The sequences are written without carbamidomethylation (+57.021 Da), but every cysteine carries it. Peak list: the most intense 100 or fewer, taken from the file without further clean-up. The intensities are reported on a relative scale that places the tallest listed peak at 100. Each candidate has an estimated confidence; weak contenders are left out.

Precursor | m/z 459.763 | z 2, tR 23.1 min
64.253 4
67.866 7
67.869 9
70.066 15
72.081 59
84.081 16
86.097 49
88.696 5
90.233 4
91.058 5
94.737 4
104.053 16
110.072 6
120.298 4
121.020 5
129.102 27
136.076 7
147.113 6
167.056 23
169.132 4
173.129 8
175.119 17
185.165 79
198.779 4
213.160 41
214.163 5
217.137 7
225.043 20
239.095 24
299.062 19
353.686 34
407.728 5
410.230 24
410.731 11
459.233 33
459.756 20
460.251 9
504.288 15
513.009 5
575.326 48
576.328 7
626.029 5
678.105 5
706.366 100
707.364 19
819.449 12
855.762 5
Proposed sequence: VLMASNKR (firm, 98%)
Modifications: none
Molecular formula: C38H71N13O11S
Theoretical neutral mass: 917.5117 Da
Intensity explained: 64%
Order not shown by the fragments: S5-K7
Ion assignments:
706.37 → y6
185.17 → a2
72.08 → immonium V
86.10 → immonium L/I
575.33 → y5
213.16 → b2
353.69 → y6²⁺
410.23 → y7²⁺
707.36 → y6+i
175.12 → y1
84.08 → immonium K-NH3
104.05 → immonium M
504.29 → y4
819.45 → y7
410.73 → y7²⁺+i
576.33 → y5+i
214.16 → b2+i

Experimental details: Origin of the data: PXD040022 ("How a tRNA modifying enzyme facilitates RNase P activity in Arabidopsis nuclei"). Sampled organism(s): Nicotiana benthamiana. The sample: material: leaves; extract: immunoprecipitation. The enzyme used for digestion was trypsin. Note that the instrument was Q Exactive.